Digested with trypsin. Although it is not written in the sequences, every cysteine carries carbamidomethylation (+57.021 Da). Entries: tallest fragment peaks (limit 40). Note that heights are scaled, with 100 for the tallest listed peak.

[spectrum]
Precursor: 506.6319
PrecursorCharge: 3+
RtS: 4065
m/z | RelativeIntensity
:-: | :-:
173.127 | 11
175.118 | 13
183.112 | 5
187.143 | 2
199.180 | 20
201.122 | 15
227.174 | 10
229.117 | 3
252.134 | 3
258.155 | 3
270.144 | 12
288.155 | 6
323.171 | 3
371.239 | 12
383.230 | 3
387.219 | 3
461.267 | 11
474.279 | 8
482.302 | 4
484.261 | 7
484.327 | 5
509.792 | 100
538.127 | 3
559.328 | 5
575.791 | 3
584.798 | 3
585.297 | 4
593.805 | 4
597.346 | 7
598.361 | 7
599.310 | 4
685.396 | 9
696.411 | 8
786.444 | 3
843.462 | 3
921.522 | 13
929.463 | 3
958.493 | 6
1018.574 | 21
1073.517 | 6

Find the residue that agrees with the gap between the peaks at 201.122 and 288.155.
Gap 87.033: serine (S), residue mass 87.032.

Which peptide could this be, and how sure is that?
LSSLVPPQVLATHR (confidence 99%)

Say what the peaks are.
{"175.118": "y1", "484.261": "y4", "597.346": "y5", "696.411": "y6", "461.267": "y8++", "1018.574": "y9", "509.792": "y9++", "559.328": "y10++", "201.122": "b2", "288.155": "b3", "183.112": "b2-H2O", "270.144": "b3-H2O", "383.230": "b4-H2O", "482.302": "b5-H2O", "173.127": "a2", "323.171": "int. PPQ"}

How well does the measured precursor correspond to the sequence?
A theoretical m/z of 506.6315 puts the error at +0.9 ppm.

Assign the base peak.
m/z 509.792, ion y9++, the last 9 residues (PPQVLATHR), charge 2+.

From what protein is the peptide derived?
Transducin/WD40 repeat-like superfamily protein (TWD40-2, F4KIH8), residues 355 to 368 (other genes whose proteins hold it: 6).